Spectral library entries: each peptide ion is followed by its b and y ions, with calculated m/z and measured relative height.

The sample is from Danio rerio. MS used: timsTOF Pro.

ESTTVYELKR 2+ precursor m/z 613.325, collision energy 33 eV
303.214[6] <y2>
318.130[15] <b3>
416.298[18] <y3>
419.177[8] <b4>
545.341[41] <y4>
708.404[100] <y5>
807.472[28] <y6>
908.520[22] <y7>
1009.568[19] <y8>

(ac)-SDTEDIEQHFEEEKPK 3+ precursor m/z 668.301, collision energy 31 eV
244.166[38] <y2>
245.077[9] <b2>
346.124[55] <b3>
372.261[55] <y3>
453.732[22] <y7^2>
475.167[53] <b4>
501.303[32] <y4>
522.261[38] <y8^2>
549.223[37] <b9^2>
586.291[33] <y9^2>
590.194[22] <b5>
630.346[56] <y5>
650.812[65] <y10^2>
703.278[28] <b6>
707.354[45] <y11^2>
759.388[18] <y6>
764.868[100] <y12^2>
829.389[72] <y13^2>
879.913[16] <y14^2>
906.457[9] <y7>
937.426[48] <y15^2>
1043.516[18] <y8>

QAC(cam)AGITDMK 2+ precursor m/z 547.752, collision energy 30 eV
278.153[30] <y2>
360.134[32] <b3>
393.180[9] <y3>
431.171[26] <b4>
488.192[58] <b5>
494.228[100] <y4>
601.276[9] <b6>
607.312[21] <y5>
664.333[78] <y6>
735.371[70] <y7>
895.401[9] <y8>

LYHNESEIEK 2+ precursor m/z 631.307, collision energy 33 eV
276.155[35] <y2>
414.214[85] <b3>
518.282[95] <y4>
528.257[29] <b4>
605.314[86] <y5>
657.299[50] <b5>
734.357[15] <y6>
744.331[36] <b6>
848.400[64] <y7>
873.374[100] <b7>

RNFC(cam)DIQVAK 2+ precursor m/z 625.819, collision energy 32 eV
218.150[92] <y2>
317.218[69] <y3>
558.361[69] <y5>
578.250[86] <b4>
693.277[45] <b5>
806.361[100] <b6>
833.419[80] <y7>
934.420[86] <b7>

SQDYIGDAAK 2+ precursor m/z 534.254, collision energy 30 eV
216.098[24] <b2>
289.187[33] <y3>
331.125[66] <b3>
404.214[44] <y4>
461.235[100] <y5>
494.188[35] <b4>
574.320[49] <y6>
607.272[16] <b5>
664.294[11] <b6>
737.383[35] <y7>
779.321[4] <b7>
852.410[43] <y8>

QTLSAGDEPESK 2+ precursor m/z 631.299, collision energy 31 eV
363.187[82] <y3>
430.230[100] <b4>
460.240[94] <y4>
589.283[62] <y5>
704.310[51] <y6>
761.331[12] <y7>
802.358[42] <b8>
832.368[25] <y8>
919.400[22] <y9>
1032.484[24] <y10>

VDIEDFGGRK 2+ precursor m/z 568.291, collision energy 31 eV
215.103[16] <b2>
303.214[1] <y2>
328.187[6] <b3>
360.235[13] <y3>
417.257[30] <y4>
457.229[11] <b4>
564.325[100] <y5>
572.256[10] <b5>
679.352[58] <y6>
808.395[47] <y7>
921.479[17] <y8>
1036.506[23] <y9>

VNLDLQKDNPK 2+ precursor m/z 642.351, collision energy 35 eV
214.119[26] <b2>
244.166[28] <y2>
327.203[54] <b3>
358.208[52] <y3>
442.230[33] <b4>
473.235[89] <y4>
555.314[41] <b5>
601.330[89] <y5>
683.372[21] <b6>
729.389[61] <y6>
842.473[52] <y7>
926.494[15] <b8>
957.500[100] <y8>
1040.537[36] <b9>
1070.584[36] <y9>
1184.627[6] <y10>

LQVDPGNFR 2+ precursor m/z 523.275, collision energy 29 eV
242.150[11] <b2>
322.187[9] <y2>
341.218[7] <b3>
436.230[3] <y3>
456.245[7] <b4>
493.252[9] <y4>
590.305[100] <y5>
705.331[12] <y6>
804.400[26] <y7>
932.458[5] <y8>

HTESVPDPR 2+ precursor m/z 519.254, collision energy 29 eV
239.114[23] <b2>
272.172[100] <y2>
368.156[26] <b3>
387.199[18] <y3>
455.188[20] <b4>
484.251[22] <y4>
554.257[17] <b5>
651.310[11] <b6>
670.352[18] <y6>
766.337[5] <b7>
799.394[9] <y7>
863.389[4] <b8>
900.442[19] <y8>

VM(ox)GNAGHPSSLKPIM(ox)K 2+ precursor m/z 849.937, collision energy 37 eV
247.111[26] <b2>
294.148[48] <y2>
304.133[16] <b3>
407.232[11] <y3>
489.213[24] <b5>
504.285[100] <y4>
546.234[15] <b6>
632.380[16] <y5>
683.293[20] <b7>
745.464[5] <y6>
780.346[13] <b8>
832.496[16] <y7>
867.378[5] <b9>
1016.581[5] <y9>
1067.494[22] <b11>
1153.640[17] <y10>
1195.589[32] <b12>
1210.661[13] <y11>